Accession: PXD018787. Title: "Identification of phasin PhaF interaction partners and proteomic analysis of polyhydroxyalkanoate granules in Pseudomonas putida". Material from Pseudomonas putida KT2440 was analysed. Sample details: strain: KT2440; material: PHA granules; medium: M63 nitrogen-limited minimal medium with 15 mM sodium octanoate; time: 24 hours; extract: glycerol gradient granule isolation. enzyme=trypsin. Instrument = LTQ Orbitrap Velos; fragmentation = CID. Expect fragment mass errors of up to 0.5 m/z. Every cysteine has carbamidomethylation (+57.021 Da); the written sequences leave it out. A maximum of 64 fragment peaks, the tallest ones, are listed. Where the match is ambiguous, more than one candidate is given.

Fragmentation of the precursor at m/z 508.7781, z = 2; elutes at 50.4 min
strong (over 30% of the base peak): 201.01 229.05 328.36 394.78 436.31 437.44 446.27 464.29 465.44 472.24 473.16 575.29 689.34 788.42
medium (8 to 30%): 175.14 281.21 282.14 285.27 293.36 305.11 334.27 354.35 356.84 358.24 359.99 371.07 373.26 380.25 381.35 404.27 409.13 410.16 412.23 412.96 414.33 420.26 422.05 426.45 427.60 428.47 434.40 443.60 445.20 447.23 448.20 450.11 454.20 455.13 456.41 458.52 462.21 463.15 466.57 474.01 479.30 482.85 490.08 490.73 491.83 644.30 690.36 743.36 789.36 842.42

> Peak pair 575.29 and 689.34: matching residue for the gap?
Observed difference: 114.05. Matching residue: asparagine (N). Residue mass: 114.04.

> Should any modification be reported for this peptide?
No, none.

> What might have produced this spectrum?
DLVNAMVVR
ID confidence: very strong, 99%
Lower-ranked matches: none found

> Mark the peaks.
y6 at 689.34, b2 at 229.05, y7 at 788.42, a2 at 201.01, b3 at 328.36, y5 at 575.29, y7++ at 394.78, y6 isotope at 690.36, y7 isotope at 789.36, y3 at 373.26, y1 at 175.14, b6 at 644.30, b8 at 842.42, b7 at 743.36